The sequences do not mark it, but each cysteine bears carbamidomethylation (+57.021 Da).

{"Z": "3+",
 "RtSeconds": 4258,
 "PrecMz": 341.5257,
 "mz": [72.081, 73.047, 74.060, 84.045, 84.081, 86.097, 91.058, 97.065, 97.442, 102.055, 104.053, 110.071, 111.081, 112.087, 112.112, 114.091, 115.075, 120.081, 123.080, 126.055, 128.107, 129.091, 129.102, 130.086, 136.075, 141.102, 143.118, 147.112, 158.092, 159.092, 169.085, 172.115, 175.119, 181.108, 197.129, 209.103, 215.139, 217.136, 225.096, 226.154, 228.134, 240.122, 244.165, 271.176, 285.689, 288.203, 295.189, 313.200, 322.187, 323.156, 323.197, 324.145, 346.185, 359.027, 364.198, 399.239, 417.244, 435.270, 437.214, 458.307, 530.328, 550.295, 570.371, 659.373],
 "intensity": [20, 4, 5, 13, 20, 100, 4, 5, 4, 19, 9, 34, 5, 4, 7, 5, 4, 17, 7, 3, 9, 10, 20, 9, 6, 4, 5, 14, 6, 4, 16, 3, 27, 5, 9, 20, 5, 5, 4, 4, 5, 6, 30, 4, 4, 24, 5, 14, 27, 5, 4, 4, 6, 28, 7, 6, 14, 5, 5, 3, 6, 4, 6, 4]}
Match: (+26)-LSHELELR, probability 0.85
Precursor error: -0.4 ppm
Matched intensity: 40%
Bond coverage: 5 of 7
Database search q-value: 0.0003
Source protein: Spectrin beta chain (Sptbn2, Q68FG2)
Protein positions: 1573-1580
Species: Mus musculus
Order not fixed by the main ion series: L1-H3
Fragment ions: imm E-18 84.045, imm L/I 86.097, imm E 102.055, imm H 110.071, imm R-17 112.087, a1 112.112, y1-17 158.092, y1 175.119, y2-17 271.176, y2 288.203, b3-18 346.185, b3 364.198, y3-18 399.239, y3 417.244, y4 530.328, y5 659.373

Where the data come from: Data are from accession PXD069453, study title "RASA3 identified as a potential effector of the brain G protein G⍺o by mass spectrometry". The specimen is from Mus musculus. Recorded for this sample: material: whole brain lysate immunoprecipitate; treatment: control IgG IP; extract: gel plug in-gel tryptic digest. Peptides were produced with trypsin as the protease. The experiment used Q Exactive Plus as its mass spectrometer.